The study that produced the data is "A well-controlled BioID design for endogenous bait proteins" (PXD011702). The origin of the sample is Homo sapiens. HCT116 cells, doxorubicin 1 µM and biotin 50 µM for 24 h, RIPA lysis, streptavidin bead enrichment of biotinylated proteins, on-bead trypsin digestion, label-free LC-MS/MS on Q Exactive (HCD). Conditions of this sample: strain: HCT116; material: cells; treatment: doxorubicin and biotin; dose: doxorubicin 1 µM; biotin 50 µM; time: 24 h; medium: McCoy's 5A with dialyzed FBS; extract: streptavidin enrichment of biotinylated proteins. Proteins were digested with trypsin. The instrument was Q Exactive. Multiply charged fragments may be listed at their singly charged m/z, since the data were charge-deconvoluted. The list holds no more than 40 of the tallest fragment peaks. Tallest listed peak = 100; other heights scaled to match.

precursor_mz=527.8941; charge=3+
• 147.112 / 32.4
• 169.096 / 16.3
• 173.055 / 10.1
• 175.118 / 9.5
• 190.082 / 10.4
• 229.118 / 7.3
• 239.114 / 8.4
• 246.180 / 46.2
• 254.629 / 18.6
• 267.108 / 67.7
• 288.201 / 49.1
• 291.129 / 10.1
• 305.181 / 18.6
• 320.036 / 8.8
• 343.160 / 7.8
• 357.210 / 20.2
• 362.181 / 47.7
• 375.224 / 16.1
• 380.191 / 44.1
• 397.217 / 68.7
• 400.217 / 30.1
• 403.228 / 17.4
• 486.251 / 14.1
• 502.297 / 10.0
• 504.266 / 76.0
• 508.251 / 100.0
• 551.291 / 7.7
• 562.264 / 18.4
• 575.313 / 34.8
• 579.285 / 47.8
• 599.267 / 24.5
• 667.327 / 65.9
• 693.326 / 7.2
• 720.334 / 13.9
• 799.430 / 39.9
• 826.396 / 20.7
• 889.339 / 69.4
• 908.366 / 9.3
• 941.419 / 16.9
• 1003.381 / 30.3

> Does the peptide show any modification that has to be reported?
Yes, it carries cysteinylation on C7.

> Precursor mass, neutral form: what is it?
In daltons, 1580.660, from (m/z − 1.00728) × 3.

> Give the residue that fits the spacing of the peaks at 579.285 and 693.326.
gap=114.041; residue=asparagine (N); residue mass=114.043

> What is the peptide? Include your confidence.
HELQANC[+119.0041]YEEVK [probable, 90%]

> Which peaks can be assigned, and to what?
- 147.112: y1
- 246.180: y2
- 375.224: y3
- 504.266: y4
- 667.327: y5
- 889.339: y6
- 1003.381: y7
- 267.108: b2
- 380.191: b3
- 508.251: b4
- 254.629: b4(2+)
- 579.285: b5
- 693.326: b6
- 357.210: y3-H2O
- 486.251: y4-H2O
- 362.181: b3-H2O
- 562.264: b5-NH3
- 239.114: a2
- 551.291: a5
- 229.118: internal-EV

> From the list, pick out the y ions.
y1, y2, y3, y4, y5, y6 and y7.

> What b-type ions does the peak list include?
b2, b3, b4, b5 and b6.

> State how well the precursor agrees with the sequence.
The m/z calculates to 527.8939, so the error is +0.3 ppm.